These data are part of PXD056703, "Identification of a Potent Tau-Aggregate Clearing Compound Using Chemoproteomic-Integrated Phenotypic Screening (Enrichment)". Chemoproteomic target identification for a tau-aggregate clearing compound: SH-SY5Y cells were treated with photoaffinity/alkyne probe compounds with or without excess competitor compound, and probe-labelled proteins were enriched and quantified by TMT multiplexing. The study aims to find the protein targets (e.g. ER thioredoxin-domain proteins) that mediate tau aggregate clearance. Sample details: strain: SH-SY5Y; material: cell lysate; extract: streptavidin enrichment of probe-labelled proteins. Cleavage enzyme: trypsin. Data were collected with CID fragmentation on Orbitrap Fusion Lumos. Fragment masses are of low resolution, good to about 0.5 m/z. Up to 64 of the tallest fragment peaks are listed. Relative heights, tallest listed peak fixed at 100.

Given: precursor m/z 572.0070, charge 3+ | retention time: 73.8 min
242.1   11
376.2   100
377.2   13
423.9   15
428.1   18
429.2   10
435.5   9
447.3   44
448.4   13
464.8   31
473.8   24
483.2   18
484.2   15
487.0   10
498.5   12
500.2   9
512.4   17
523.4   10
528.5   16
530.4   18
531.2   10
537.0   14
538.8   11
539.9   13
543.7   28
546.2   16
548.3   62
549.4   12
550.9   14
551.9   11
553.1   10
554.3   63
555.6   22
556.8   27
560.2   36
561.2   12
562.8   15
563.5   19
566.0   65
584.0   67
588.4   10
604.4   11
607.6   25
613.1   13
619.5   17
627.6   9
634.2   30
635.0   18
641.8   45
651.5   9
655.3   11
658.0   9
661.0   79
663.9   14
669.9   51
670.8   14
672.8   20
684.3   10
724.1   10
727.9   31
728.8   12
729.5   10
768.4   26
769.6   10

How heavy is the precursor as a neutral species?
The value is 1712.999 Da, the product of (m/z − 1.00728) and 3.

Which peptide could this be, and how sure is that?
{"IQQLTALGAAQATAK[+229.1629]": 0.99}

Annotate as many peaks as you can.
y1 (376.2), b14-H2O^2 (661.0), b12^2 (584.0), y3 (548.3), b14^2 (669.9), y2 (447.3), b13^2 (634.2), b7 (768.4), y8^2 (473.8), y12^2 (672.8), y9^2 (530.4), b4 (483.2), y4 (619.5), y1 isotope (377.2), y2 isotope (448.4), y3 isotope (549.4), b6 (655.3), b2 (242.1), b7 isotope (769.6)